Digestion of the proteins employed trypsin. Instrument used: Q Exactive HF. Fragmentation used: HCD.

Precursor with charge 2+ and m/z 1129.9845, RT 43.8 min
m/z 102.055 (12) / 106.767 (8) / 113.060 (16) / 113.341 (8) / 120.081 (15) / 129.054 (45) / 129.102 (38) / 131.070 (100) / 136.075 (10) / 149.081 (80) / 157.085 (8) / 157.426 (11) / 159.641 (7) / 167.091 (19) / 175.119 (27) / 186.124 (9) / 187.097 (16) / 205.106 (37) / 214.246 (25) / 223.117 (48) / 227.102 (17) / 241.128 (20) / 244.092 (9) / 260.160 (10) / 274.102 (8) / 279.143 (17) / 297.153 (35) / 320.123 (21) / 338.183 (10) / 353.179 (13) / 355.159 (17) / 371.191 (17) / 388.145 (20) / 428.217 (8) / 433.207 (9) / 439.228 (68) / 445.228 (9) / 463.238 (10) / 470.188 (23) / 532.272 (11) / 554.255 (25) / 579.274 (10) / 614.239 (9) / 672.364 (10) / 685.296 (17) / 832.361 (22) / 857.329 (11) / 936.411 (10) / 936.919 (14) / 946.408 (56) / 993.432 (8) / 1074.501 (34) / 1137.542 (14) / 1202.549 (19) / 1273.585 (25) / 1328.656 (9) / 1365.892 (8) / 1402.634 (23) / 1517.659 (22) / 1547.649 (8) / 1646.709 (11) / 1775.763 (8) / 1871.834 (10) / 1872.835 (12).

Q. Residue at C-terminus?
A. It is arginine (R).

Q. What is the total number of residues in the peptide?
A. 19 residues in total.

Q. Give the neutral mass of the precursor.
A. Result 2257.954 Da; calc: (m/z − 1.00728) × 2.

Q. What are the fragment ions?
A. y1 (175.119) | y2 (338.183) | y3 (439.228) | y4 (554.255) | y5 (685.296) | y6 (832.361) | y7 (946.408) | y8 (1074.501) | y9 (1202.549) | y10 (1273.585) | y11 (1402.634) | y12 (1517.659) | y15 (1871.834) | y15++ (936.411) | y16++ (993.432) | b3 (274.102) | b4 (388.145) | b6 (614.239) | b8 (857.329) | PEQ internal (355.159) | ENPE internal (470.188) | imm E (102.055) | imm F (120.081) | imm Y (136.075) | y15++ isotope (936.919) | y15 isotope (1872.835)

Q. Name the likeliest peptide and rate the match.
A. SGENPEQDEAQKNFMDTYR
Confidence in the match: 99%

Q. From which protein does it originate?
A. Sterol O-acyltransferase 1 (Soat1, Q61263), residues 10 to 28.

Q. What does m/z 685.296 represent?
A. m/z 685.296: y5, the last 5 residues (MDTYR), charge 1+.

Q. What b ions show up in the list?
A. b3, b4, b6 and b8.

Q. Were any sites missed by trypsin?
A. Uncut after K12; total 1.